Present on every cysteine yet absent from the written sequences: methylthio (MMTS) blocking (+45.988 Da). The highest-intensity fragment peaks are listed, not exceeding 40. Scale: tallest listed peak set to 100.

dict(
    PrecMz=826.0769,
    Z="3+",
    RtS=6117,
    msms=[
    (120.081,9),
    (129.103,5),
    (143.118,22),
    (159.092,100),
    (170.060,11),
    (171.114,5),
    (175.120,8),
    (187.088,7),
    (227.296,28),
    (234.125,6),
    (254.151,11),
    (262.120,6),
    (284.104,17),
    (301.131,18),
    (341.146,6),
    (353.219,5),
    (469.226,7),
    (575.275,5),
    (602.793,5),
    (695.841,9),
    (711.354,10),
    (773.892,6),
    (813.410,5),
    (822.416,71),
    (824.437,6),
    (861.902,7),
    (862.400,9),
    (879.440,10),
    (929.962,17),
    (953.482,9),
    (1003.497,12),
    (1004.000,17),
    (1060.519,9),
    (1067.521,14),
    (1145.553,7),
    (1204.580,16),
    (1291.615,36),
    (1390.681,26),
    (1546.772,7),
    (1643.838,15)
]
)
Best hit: GIWNFTNPGVVSHNEILEMYR
P(correct): 0.99
PTMs: none
Elemental formula: C112H166N30O32S
Calculated monoisotopic mass: 2475.2005 Da
Precursor mass error: +3.4 ppm
Intensity explained: 83%
Bonds covered: 16 of 20
Source protein: Trifunctional UDP-glucose 4,6-dehydratase/UDP-4-keto-6-deoxy-D-glucose 3,5-epimerase/UDP-4-keto-L-rhamnose-reductase RHM1 (RHM1, Q9SYM5)
Position in protein: 589-609
Organism: Arabidopsis thaliana
Peak identities:
175.120  y1
469.226  y3
711.354  y5
824.437  y6
953.482  y7
1067.521  y8
1204.580  y9
602.793  y9 2+
1291.615  y10
1390.681  y11
695.841  y11 2+
1546.772  y13
773.892  y13 2+
1643.838  y14
822.416  y14 2+
879.440  y15 2+
929.962  y16 2+
1003.497  y17 2+
1060.519  y18 2+
171.114  b2
813.410  y14-H2O 2+
143.118  a2
234.125  int NF-CO
254.151  int PGV
262.120  int NF
301.131  int WN
353.219  int PGVV
120.081  imm(F)
159.092  imm(W)
1004.000  y17 2+ isotope

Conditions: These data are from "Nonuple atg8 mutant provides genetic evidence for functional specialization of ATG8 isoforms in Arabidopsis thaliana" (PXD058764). Derived from Arabidopsis thaliana. Sample conditions: strain: Col-0; material: seedlings, 7-day-old; extract: streptavidin pull-down of biotinylated proteins, on-bead trypsin digest. Proteins were cut into peptides with trypsin. Instrument: Orbitrap Exploris 480; fragmentation: HCD.